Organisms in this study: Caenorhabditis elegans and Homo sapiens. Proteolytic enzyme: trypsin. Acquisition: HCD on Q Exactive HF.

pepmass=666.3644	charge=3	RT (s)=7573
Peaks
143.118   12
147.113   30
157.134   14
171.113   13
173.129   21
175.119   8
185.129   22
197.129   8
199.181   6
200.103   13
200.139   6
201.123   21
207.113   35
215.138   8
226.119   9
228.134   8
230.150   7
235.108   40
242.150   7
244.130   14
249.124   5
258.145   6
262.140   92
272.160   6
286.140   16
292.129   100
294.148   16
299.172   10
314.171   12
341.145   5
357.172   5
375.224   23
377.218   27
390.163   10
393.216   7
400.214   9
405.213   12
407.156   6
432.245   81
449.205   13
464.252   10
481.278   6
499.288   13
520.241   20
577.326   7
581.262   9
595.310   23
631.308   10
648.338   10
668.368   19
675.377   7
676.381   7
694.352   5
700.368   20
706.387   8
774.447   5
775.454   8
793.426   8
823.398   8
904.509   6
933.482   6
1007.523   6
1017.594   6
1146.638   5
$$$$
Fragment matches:
- y1, 147.113
- a2, 173.129
- b2, 201.123
- y2-CH4SO, 230.150
- b3, 272.160
- y2, 294.148
- y3, 393.216
- b4, 400.214
- y4, 464.252
- b5-H2O, 481.278
- b5, 499.288
- y13-CH4SO++, 668.368
- y13++, 700.368
- y6, 706.387
- b8-H2O, 774.447
Ranked matches:
#1 SLAQVVPPGSQNIEIAVM[Oxidation]K (prob. 99%)
Mods: oxidation on M18
Chemical formula: C87H149N23O28S
Mass error: +2.5 ppm
Matched intensity: 20%
From protein: Proteasome subunit alpha type-7 (pas-4, Q95005)
Measured neutral mass: 1996.071 Da
Order not fixed by the main ion series: S1-L2, P7-I13, E14-I15